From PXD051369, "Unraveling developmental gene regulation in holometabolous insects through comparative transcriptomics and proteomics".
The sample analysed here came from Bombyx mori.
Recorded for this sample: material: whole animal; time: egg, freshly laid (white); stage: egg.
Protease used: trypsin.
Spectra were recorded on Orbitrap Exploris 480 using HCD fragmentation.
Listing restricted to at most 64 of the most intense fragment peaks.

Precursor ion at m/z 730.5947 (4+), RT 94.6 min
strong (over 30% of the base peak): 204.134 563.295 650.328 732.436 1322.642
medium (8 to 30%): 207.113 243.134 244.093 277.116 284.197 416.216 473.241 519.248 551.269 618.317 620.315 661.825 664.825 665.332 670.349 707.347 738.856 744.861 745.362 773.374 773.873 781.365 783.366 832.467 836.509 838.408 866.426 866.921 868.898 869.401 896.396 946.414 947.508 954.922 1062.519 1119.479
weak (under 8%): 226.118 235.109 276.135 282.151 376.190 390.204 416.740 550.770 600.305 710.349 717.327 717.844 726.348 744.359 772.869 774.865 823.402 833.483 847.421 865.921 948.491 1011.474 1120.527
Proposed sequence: AIVMAH[Carbamidomethyl]APDHVEFSVSFQDMSPQYR
Confidence: 0.20
Close rivals: AIVMAHAPDH[Carbamidomethyl]VEFSVSFQDMSPQYR (confidence 0.15)
The doubt is over which residue is modified.
Precursor neutral mass: 2918.350 Da
Fragment matches, taking the likeliest candidate:
y4^2: 282.151
b3: 284.197
int. VEF: 376.190
b10^2: 550.770
b10^2 13C: 551.269
y4: 563.295
b11^2: 600.305
y5: 650.328
b12^2: 664.825
b14-H2O^2: 772.869
y6: 781.365
b16-H2O^2: 865.921
b16-H2O^2 13C: 866.426
b16-H2O^2 13C2: 866.921
y7: 896.396